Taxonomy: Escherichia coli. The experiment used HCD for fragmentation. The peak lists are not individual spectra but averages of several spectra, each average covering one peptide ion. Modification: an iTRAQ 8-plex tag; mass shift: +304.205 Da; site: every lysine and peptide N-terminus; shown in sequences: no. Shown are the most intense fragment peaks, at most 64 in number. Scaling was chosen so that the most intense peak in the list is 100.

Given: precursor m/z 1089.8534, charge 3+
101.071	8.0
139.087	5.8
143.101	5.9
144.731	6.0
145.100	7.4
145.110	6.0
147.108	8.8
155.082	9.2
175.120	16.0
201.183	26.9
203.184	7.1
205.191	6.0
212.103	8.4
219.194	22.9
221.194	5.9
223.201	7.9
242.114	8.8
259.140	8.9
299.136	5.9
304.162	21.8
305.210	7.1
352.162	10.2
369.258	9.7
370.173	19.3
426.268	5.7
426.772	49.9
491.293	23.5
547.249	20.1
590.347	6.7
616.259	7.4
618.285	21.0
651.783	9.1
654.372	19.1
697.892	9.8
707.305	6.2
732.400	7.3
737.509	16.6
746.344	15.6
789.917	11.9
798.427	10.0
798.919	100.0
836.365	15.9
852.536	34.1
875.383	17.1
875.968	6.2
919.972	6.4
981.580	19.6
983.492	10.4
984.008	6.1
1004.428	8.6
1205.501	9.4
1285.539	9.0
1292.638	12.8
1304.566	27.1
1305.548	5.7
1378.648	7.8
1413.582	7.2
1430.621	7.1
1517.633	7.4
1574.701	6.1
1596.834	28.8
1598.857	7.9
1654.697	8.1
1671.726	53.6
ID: KDEPTQSSDPGSQPNSEEQAGGEER (99%)
Chemical formula: C118[13C]14H211N39[15N]2O55 | Explained intensity: 75% | Bonds covered: 18 of 24 | Protein match: ATP-dependent Clp protease ATP-binding subunit ClpA (clpA, P0ABH9) | Taxon: Escherichia coli
Fragment assignments: {"imm Q": 101.071, "internal PG": 155.082, "y1": 175.120, "internal PN": 212.103, "internal PGS": 242.114, "internal PNS": 299.136, "y2": 304.162, "intact tag": 305.210, "b1 2+": 369.258, "internal PGSQ": 370.173, "b2 2+": 426.772, "b3 2+": 491.293, "y5": 547.249, "b5 2+": 590.347, "internal PTQSSD": 616.259, "y6": 618.285, "y12 2+": 651.783, "b6 2+": 654.372, "b7 2+": 697.892, "y13-NH3 2+": 707.305, "b8-H2O 2+": 732.400, "b1": 737.509, "y7": 746.344, "b9-H2O 2+": 789.917, "b9 2+": 798.919, "y16 2+": 836.365, "b2": 852.536, "y8": 875.383, "b11 2+": 875.968, "b3": 981.580, "b13 2+": 983.492, "b13 2+ isotope": 984.008, "y9": 1004.428, "y11": 1205.501, "y12-NH3": 1285.539, "y13-NH3": 1413.582, "y13": 1430.621, "y14": 1517.633, "b9": 1596.834, "y16-NH3": 1654.697, "y16": 1671.726}